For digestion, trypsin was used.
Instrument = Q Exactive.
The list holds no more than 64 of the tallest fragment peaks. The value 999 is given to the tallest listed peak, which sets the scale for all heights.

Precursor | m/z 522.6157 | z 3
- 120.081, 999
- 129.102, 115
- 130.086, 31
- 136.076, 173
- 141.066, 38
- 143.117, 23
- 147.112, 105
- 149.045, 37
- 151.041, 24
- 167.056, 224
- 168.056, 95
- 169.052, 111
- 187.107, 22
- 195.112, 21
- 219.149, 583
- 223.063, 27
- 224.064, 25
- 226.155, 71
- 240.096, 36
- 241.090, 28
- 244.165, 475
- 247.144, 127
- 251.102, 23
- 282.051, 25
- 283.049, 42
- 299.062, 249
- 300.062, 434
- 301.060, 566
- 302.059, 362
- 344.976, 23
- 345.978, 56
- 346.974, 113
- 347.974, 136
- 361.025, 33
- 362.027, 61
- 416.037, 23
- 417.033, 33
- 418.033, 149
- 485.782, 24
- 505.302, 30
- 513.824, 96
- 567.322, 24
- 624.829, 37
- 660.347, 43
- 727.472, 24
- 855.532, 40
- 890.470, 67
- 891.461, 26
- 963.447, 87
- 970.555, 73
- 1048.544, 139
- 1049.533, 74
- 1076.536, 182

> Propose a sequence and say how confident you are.
FVADYDQTRLLPK - very high, 99%

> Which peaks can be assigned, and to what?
{"120.08": "F immonium", "219.15": "a2", "244.17": "y2", "136.08": "Y immonium", "247.14": "b2", "129.10": "y1-H2O", "147.11": "y1", "970.56": "y8", "226.16": "y2-H2O", "660.35": "y11^2+", "855.53": "y7", "624.83": "y10^2+", "130.09": "y1-NH3", "485.78": "y8^2+", "727.47": "y6", "567.32": "y9^2+"}

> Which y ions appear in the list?
y1, y2, y6, y7, y8, y9, y10 and y11.

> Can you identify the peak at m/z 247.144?
m/z 247.144: b2, the first 2 residues (FV), charge 1+.

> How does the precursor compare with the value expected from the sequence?
The expected m/z is 522.6156, making the error +0.2 ppm.